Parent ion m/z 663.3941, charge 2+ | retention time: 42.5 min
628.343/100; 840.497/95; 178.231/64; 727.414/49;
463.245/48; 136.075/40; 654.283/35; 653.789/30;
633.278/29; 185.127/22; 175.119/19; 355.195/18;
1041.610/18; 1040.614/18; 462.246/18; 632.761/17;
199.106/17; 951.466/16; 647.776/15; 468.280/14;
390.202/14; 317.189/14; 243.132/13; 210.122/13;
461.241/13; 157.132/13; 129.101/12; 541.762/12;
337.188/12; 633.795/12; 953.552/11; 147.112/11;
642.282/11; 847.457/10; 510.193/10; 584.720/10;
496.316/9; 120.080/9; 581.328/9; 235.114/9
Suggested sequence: LATSILVPVDAAR
Posterior probability: 99%
Other possibilities: -
Formula: C59H104N16O18; Calculated monoisotopic mass: 1324.7715 Da; Precursor error: +1.7 ppm; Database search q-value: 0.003; From protein: Uncharacterized protein (I4F81_004422, A0ACC3BVA6); Measured neutral mass: 1324.774 Da; Order not fixed by the main ion series: L1-A2, S4-I5, P8-D10
Annotated peaks: 157.132 a2 | 175.119 y1 | 185.127 b2 | 317.189 y3 | 355.195 b4-H2O | 468.280 b5-H2O | 628.343 y6 | 727.414 y7 | 840.497 y8 | 1040.614 y10 | 1041.610 y10 13C

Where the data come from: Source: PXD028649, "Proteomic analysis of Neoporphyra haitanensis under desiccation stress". Sample source (organism): Pyropia haitanensis. Experimental condition: material: thalli; treatment: desiccation to 5% relative water content. Proteins were cut into peptides with trypsin. Mass spectrometer Orbitrap Fusion Lumos, fragmentation HCD.